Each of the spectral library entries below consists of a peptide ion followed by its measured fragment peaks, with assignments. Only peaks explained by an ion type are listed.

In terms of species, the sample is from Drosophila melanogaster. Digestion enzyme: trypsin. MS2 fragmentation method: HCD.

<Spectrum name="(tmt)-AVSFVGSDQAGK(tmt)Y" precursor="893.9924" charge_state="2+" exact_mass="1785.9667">
<moz>230.170 301.207 400.277 487.309 634.378 273.212 596.363 993.533 795.459 606.383 733.447 992.528 372.282 667.400 1054.539 120.081 778.433 539.340 616.367 790.469 136.076 1121.594 910.487 1120.589 705.451 469.299</moz>
<intensity>1.000 0.484 0.440 0.328 0.286 0.212 0.200 0.170 0.161 0.149 0.147 0.140 0.139 0.139 0.135 0.104 0.093 0.079 0.075 0.062 0.061 0.060 0.057 0.054 0.049 0.044</intensity>
<ion>"intact tag" "b(1)" "b(2)" "b(3)" "b(4)" "a(1)" "y(3)" "b(8) isotope" "y(5)" "a(4)" "b(5)" "b(8)" "a(2)" "y(4)" "y(8)" "immonium F" "y(5)-NH3" "y(2)" "b(4)-H2O" "b(6)" "immonium Y" "b(9) isotope" "y(6)" "b(9)" "a(5)" "b(3)-H2O"</ion>
</Spectrum>
Match confidence: 99%

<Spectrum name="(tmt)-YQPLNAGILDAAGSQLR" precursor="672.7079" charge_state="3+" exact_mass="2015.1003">
<moz>521.293 230.170 175.119 973.532 702.390 817.418 136.076 560.314 631.353 930.501 845.475 731.431 393.234 158.093 916.512 325.188</moz>
<intensity>1.000 0.762 0.594 0.459 0.430 0.350 0.287 0.257 0.228 0.226 0.205 0.203 0.199 0.198 0.122 0.102</intensity>
<ion>"b(2)" "intact tag" "y(1)" "b(7)" "y(7)" "y(8)" "immonium Y" "y(5)" "y(6)" "y(9)" "b(5)" "b(4)" "b(1)" "y(1)-NH3" "b(6)" "PLN internal"</ion>
</Spectrum>
Match confidence: 99%

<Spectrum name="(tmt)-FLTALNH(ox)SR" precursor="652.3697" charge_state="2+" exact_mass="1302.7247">
<moz>230.170 662.409 377.239 591.372 927.503 814.418 349.244 175.119 490.324 245.125 775.494 158.093 713.370 120.081 398.179 644.398 268.104 889.536 512.223 573.361 625.306 262.152 642.332 529.249 112.087 462.329 110.071 452.226 381.189 696.343 634.414 228.135 747.498 268.166 286.176 910.475</moz>
<intensity>1.000 0.505 0.476 0.344 0.307 0.301 0.270 0.260 0.253 0.209 0.206 0.199 0.170 0.152 0.117 0.111 0.109 0.106 0.105 0.102 0.095 0.094 0.091 0.085 0.083 0.083 0.077 0.067 0.064 0.064 0.061 0.060 0.050 0.045 0.039 0.039</intensity>
<ion>"intact tag" "b(4)" "b(1)" "b(3)" "y(8)" "y(7)" "a(1)" "y(1)" "b(2)" "y(2)-NH3" "b(5)" "y(1)-NH3" "y(6)" "immonium F" "y(3)-NH3" "b(4)-H2O" "NH(ox) internal" "b(6)" "y(4)-NH3" "b(3)-H2O" "y(5)-NH3" "y(2)" "y(5)" "y(4)" "immonium R-NH3" "a(2)" "immonium H" "ALNH(ox) internal" "LNH(ox) internal" "y(6)-NH3" "a(4)" "LN internal" "a(5)" "LTA-H2O internal" "LTA internal" "y(8)-NH3"</ion>
</Spectrum>
Match confidence: 90%